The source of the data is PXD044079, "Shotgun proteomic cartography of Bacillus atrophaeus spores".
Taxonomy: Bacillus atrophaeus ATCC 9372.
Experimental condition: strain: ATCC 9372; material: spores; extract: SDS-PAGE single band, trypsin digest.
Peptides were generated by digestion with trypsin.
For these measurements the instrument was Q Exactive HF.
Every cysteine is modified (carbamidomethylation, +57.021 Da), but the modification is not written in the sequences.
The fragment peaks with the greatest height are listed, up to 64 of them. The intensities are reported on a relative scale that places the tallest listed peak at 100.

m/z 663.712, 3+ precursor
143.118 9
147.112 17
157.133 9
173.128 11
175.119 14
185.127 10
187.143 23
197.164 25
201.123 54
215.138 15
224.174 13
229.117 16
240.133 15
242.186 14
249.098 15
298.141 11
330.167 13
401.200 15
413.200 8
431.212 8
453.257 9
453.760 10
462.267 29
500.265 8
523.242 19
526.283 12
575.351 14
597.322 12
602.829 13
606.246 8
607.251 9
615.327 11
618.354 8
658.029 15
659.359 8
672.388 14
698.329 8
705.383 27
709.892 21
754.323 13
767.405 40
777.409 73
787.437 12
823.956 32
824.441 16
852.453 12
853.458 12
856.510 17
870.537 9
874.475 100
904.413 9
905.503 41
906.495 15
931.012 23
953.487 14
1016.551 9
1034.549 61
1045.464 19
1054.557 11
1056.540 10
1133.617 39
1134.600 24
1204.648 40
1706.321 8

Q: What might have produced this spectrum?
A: KITIDTLAVEKDSISLSR
Posterior probability: 99%

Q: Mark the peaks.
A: [(874.475, "y16^2+"), (777.409, "y7"), (1034.549, "y9"), (201.123, "int. SI"), (905.503, "y8"), (767.405, "y14^2+"), (1204.648, "y11"), (1133.617, "y10"), (823.956, "y15^2+"), (462.267, "y4"), (931.012, "y17^2+"), (187.143, "int. IT-CO"), (709.892, "y13^2+"), (856.510, "b8"), (229.117, "int. ID"), (215.138, "int. IT"), (401.200, "int. DTLA"), (658.029, "p-NH3^3+"), (175.119, "y1"), (242.186, "b2"), (672.388, "b6"), (575.351, "y5"), (602.829, "y11^2+"), (330.167, "int. TID"), (224.174, "b2-H2O"), (173.128, "int. SI-CO"), (185.127, "int. LA"), (453.760, "y8^2+ iso1"), (157.133, "int. LA-CO"), (453.257, "y8^2+"), (431.212, "int. TIDT")]

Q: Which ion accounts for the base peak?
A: Peak m/z 874.475 -> y16^2+: the last 16 residues (TIDTLAVEKDSISLSR), charge 2+.

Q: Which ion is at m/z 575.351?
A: Peak m/z 575.351 -> y5: the last 5 residues (ISLSR), charge 1+.

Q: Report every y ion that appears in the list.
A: y1, y4, y5, y7, y8, y9, y10, y11, y13, y14, y15, y16 and y17.